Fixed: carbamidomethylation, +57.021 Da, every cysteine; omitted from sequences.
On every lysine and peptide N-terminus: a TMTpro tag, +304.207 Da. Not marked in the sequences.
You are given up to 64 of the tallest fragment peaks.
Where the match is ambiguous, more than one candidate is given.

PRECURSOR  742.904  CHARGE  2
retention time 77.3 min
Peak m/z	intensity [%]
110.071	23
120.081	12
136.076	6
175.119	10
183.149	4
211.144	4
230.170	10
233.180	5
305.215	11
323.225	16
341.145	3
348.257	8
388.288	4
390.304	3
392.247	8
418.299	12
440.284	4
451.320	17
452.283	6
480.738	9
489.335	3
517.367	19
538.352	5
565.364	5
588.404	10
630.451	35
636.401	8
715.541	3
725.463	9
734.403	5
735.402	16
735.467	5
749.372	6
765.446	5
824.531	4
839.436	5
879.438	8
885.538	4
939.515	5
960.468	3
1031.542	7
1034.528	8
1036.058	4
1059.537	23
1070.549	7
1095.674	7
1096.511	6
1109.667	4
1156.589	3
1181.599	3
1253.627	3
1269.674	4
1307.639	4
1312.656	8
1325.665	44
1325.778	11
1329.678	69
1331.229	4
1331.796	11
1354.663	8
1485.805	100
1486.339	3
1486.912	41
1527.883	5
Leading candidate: FWNSVMIQR (0.90)
Modified residues: only the fixed ones
Molecular formula: C62[13C]7H106N16[15N]2O16S
Monoisotopic mass: 1483.7930 Da
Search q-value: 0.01
Residues the ladder does not order: W2-S4, V5-Q8
Annotated peaks: 175.119 -> y(1) +R, 452.283 -> b(1) +F, 839.436 -> b(4) +WNS, 734.403 -> precursor-NH3++, 120.081 -> immonium F, 305.215 -> cleaved tag

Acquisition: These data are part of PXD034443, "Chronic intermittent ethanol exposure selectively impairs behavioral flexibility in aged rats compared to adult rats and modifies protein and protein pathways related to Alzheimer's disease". The sample analysed here came from Rattus norvegicus. Experimental condition: material: hippocampus; time: young adult (8 weeks old at start); tmt mix: ethanol gavage and water gavage rats; fraction: 22. Peptides were produced with trypsin as the protease. Run on Q Exactive HF.